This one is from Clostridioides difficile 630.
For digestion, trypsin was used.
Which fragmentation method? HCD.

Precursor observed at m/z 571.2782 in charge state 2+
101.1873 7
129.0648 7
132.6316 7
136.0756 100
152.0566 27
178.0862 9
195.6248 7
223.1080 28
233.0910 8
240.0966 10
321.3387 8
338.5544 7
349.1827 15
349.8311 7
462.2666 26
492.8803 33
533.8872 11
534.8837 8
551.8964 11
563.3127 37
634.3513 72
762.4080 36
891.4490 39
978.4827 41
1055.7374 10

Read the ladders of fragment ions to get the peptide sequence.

For the precursor at m/z 571.2782 in charge state 2+, the neutral mass is 1140.542 Da.

y series, read from the C-terminus, beginning at water plus a proton (19.018):
y(n) 349.1827: +330.1649 = a gap, not read here
y(n) 462.2666: +113.0839 = L/I
y(n) 563.3127: +101.0461 = T
y(n) 634.3513: +71.0386 = A
y(n) 762.4080: +128.0567 = Q
y(n) 891.4490: +129.0410 = E
y(n) 978.4827: +87.0337 = S
Delta (MH+ - last y): 163.07 = Y

These steps get as far as YSEQATL(330.1649 Da), leaving the gaps open. Each L may be isoleucine.

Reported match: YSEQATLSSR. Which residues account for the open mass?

330.1649 = SSR (calculated 330.165)
Its calculated mass is 1140.541 Da, and the precursor gives 1140.542.

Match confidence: 99%
Assignments: imm(Y) = 136.0756 | a2 = 223.1080 | b2-H2O = 233.0910 | y3 = 349.1827 | y4 = 462.2666 | y5 = 563.3127 | y6 = 634.3513 | y7 = 762.4080 | y8 = 891.4490 | y9 = 978.4827